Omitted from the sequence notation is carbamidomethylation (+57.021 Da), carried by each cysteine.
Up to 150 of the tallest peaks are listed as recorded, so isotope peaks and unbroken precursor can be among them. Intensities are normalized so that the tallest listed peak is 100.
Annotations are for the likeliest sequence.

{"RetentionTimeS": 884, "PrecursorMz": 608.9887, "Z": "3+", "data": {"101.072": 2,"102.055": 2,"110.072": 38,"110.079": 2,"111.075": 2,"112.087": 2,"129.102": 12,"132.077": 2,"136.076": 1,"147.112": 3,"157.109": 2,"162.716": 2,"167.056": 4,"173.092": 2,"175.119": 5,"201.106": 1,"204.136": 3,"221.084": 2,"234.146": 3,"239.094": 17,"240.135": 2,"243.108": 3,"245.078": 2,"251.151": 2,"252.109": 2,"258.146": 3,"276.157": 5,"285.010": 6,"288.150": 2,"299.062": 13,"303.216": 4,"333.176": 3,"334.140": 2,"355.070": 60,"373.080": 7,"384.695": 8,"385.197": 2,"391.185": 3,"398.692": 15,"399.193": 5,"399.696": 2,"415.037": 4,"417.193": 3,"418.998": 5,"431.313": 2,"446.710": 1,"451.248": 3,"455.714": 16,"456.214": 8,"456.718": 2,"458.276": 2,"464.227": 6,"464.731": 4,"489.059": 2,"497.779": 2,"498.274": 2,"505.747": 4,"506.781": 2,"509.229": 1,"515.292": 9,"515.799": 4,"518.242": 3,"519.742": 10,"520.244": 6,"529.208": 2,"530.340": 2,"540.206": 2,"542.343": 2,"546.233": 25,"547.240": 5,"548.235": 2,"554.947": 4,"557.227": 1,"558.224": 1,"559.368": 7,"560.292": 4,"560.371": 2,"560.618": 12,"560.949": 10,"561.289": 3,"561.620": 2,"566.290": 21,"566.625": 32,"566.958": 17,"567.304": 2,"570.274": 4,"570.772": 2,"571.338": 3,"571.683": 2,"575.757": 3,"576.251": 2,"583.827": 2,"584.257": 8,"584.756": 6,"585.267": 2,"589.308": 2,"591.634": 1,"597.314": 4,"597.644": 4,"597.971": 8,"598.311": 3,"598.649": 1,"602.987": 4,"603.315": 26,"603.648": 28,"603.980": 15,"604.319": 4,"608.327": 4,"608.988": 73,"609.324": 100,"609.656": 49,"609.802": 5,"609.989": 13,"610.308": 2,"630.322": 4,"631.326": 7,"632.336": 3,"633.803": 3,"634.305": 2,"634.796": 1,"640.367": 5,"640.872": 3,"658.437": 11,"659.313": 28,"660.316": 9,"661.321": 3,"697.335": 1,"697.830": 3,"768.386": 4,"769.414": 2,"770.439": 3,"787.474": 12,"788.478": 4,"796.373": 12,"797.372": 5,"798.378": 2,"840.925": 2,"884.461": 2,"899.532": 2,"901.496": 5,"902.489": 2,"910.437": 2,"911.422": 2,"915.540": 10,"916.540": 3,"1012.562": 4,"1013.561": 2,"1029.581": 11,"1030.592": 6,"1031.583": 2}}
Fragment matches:
ion	m/z
y1	147.11
y2	303.22
y3	431.31
y4	559.37
y5	658.44
y6	787.47
y7	915.54
y7²⁺	458.28
y8	1029.58
y8²⁺	515.29
y9²⁺	583.83
y10²⁺	640.37
y12²⁺	769.41
b2	288.15
b3	417.19
b4	546.23
b5	659.31
b6	796.37
b6²⁺	398.69
b7	910.44
b7²⁺	455.71
b8²⁺	519.74
b9²⁺	584.26
b10²⁺	633.80
b11²⁺	697.83
y1-H2O	129.10
y4-NH3	542.34
y6-NH3	770.44
y8-NH3	1012.56
y8-NH3²⁺	506.78
b4-NH3	529.21
b7-H2O²⁺	446.71
b9-NH3²⁺	575.76
a4	518.24
a5	631.33
a6	768.39
prec-H2O³⁺	602.99
prec-NH3³⁺	603.32
prec³⁺	608.99
internal NQ	243.11
internal LH	251.15
internal HN	252.11
immonium Q	101.07
immonium E	102.06
immonium H	110.07
immonium R-NH3	112.09
immonium H M+1	111.08
b6²⁺ M+1	399.19
b6²⁺ M+2	399.70
b7²⁺ M+1	456.21
b7²⁺ M+2	456.72
y8²⁺ M+1	515.80
b8²⁺ M+1	520.24
b4 M+1	547.24
y4 M+1	560.37
b9²⁺ M+1	584.76
prec-NH3³⁺ M+1	603.65
prec-NH3³⁺ M+2	603.98
prec-NH3³⁺ M+3	604.32
prec³⁺ M+1	609.32
prec³⁺ M+2	609.66
prec³⁺ M+3	609.99
b10²⁺ M+1	634.31
y10²⁺ M+1	640.87
b5 M+1	660.32
b5 M+2	661.32
y6 M+1	788.48
b6 M+1	797.37
b6 M+2	798.38
y7 M+1	916.54
y8-NH3 M+1	1013.56
y8 M+1	1030.59
Suggested sequence: RMEELHNQEVQKRK (prob. 99%)
Formula: C75H129N27O24S
Explained intensity: 65%
Cleavages seen: 12 of 13
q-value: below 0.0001
From protein: Non-POU domain-containing octamer-binding protein (NONO, Q15233)
Location: 325-338
Species: Homo sapiens
Stretches of unproven order: R1-M2

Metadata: Sample origin: Homo sapiens. The enzyme used for digestion was trypsin. The mass spectrometer used was Orbitrap Exploris 240, with HCD as the fragmentation method.